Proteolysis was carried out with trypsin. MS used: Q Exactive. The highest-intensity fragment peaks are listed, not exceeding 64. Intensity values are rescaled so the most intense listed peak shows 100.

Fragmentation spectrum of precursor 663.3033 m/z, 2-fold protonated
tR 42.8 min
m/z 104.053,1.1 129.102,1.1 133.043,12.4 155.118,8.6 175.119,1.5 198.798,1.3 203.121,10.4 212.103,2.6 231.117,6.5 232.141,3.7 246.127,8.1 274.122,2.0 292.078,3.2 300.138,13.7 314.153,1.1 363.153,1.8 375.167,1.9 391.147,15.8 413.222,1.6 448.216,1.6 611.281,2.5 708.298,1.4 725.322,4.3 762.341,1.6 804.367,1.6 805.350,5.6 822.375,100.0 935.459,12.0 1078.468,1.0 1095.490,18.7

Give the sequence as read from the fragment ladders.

A precursor at m/z 663.3033 with charge 2+ means a neutral mass of 1324.592 Da.

y series, C-terminal residue first, counted from water plus a proton (19.018):
y1 175.119: +156.101 = R
y2 232.141: +57.022 = G
y4 448.216: +216.075 = a gap that could be D + T, or E + S
y5 611.281: +163.065 = Y
y6 725.322: +114.041 = N
y7 822.375: +97.053 = P
y8 935.459: +113.084 = L/I
y9 1095.490: +160.031 = C(+57.02)
From the final y ion to the full peptide (MH+): 230.11 = a gap that could be E + T, or M + V

b ladder, starting at 1.007 for a proton, read from the N-terminus:
b2 231.117: +230.110 = a gap that could be E + T, or M + V
b3 391.147: +160.030 = C(+57.02)

What the steps support is <gap 230.110>C[+57.0215]LPNY<gap 216.075>GR; they leave the rest open. L = Leu or Ile.

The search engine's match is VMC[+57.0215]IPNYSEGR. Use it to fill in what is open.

VM accounts for the 230.110 gap (calc. 230.109).
SE accounts for the 216.075 gap (calc. 216.075).
Peptide mass: 1324.590 Da (calculated).

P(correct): 99%
Marked peaks: 104.053 immonium M; 133.043 immonium C(cam); 175.119 y1; 203.121 a2; 212.103 int PN; 231.117 b2; 232.141 y2; 246.127 int C[+57.0215]I-CO; 274.122 int C[+57.0215]I; 292.078 int MC[+57.0215]; 363.153 a3; 375.167 int PNY; 391.147 b3; 448.216 y4; 611.281 y5; 708.298 y6-NH3; 725.322 y6; 804.367 y7-H2O; 805.350 y7-NH3; 822.375 y7; 935.459 y8; 1078.468 y9-NH3; 1095.490 y9